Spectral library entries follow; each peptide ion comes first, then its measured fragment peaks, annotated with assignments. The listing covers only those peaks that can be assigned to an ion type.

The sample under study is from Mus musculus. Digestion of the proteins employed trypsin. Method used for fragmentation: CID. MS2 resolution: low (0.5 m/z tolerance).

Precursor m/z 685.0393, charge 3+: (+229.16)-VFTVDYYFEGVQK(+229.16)
(376.2 177) (y1)
(377.2 34) (y1+i)
(395.4 31) (y5²⁺)
(487.2 27) (y2-NH3)
(504.3 442) (y2)
(505.3 93) (y2+i)
(603.3 38) (y3)
(633.0 165) (b8²⁺)
(660.3 122) (y4)
(661.3 34) (y4+i)
(676.2 71) (b4)
(679.3 125) (p-H2O³⁺)
(697.5 85) (b9²⁺)
(726.1 406) (b10²⁺)
(775.6 999) (b11²⁺)
(954.3 40) (b6)
Confidence: confident

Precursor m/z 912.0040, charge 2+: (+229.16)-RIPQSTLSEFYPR
(386.0 140) (b1)
(482.1 126) (b2-NH3)
(582.1 999) (y4)
(621.3 280) (b9²⁺)
(694.6 278) (b10²⁺)
(776.2 534) (b11²⁺)
(780.1 275) (y6-H2O)
(781.2 164) (y6-H2O+i)
(824.7 200) (b12²⁺)
(1213.4 119) (a9)
(1241.4 760) (b9)
(1242.3 203) (b9+i)
(1324.3 559) (y11)
(1325.4 366) (y11+i)
(1437.4 426) (y12)
(1551.5 282) (b11)
(1552.5 128) (b11+i)
Confidence: confident